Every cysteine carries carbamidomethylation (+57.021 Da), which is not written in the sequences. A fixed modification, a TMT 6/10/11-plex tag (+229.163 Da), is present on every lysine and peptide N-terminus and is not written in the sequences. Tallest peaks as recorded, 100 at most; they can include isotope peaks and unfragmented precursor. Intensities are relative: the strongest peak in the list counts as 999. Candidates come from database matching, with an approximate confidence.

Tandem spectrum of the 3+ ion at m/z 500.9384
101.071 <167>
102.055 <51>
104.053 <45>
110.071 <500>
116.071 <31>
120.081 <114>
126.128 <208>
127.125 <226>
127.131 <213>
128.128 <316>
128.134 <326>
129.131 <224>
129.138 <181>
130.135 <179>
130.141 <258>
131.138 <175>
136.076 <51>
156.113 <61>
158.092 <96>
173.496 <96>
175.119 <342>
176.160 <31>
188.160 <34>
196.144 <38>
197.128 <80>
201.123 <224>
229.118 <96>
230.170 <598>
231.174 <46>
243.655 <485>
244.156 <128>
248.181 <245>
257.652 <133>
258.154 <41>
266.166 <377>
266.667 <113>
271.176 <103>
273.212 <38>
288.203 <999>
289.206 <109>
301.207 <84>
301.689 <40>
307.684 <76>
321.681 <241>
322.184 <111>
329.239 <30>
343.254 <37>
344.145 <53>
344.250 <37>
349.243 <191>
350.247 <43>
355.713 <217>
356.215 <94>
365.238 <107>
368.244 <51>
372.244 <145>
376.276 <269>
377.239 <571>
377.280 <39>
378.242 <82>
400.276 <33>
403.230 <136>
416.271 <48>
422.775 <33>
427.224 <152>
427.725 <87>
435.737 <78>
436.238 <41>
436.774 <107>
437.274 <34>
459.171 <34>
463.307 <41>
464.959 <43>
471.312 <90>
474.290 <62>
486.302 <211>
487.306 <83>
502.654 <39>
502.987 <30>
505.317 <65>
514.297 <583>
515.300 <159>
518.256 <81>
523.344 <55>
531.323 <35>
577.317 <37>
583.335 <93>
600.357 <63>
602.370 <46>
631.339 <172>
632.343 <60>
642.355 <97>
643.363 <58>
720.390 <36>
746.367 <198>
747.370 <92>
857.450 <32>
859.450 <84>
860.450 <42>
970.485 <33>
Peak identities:
ion	m/z
y1+	175.119
y2+	288.203
y3+	403.230
y4+	518.256
y5+	631.339
y6+	746.367
y7+	859.450
b1+	377.239
b2+	514.297
b2++	257.652
b3+	642.355
b3++	321.681
b5++	435.737
y1-NH3+	158.092
y2-NH3+	271.176
y8-NH3+	970.485
b5-NH3++	427.224
a1+	349.243
a2+	486.302
int. LD-CO	201.123
int. LD	229.118
int. DID	344.145
int. DIDD	459.171
immonium Q	101.071
immonium H	110.071
immonium F	120.081
cleaved tag	230.170
reporter ion	126.128
reporter ion	127.125
reporter ion	127.131
reporter ion	128.128
reporter ion	128.134
reporter ion	129.131
reporter ion	129.138
reporter ion	130.135
reporter ion	130.141
reporter ion	131.138
cleaved tag isotope	231.174
b2++ isotope	258.154
y2+ isotope	289.206
b3++ isotope	322.184
a1+ isotope	350.247
b1+ isotope	378.242
b5-NH3++ isotope	427.725
b5++ isotope	436.238
a2+ isotope	487.306
b2+ isotope	515.300
y5+ isotope	632.343
b3+ isotope	643.363
y6+ isotope	747.370
y7+ isotope	860.450
What it could be:
  FHQLDIDDLR [high]
Mass error: -0.1 ppm
Matched intensity: 70%
Neutral mass: 1499.793 Da

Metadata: The sample originates from Sus scrofa domesticus. Recorded for this sample: strain: Large White; material: myocardial tissue. Proteins were subjected to digestion with trypsin. Which instrument and fragmentation? Orbitrap Fusion and HCD.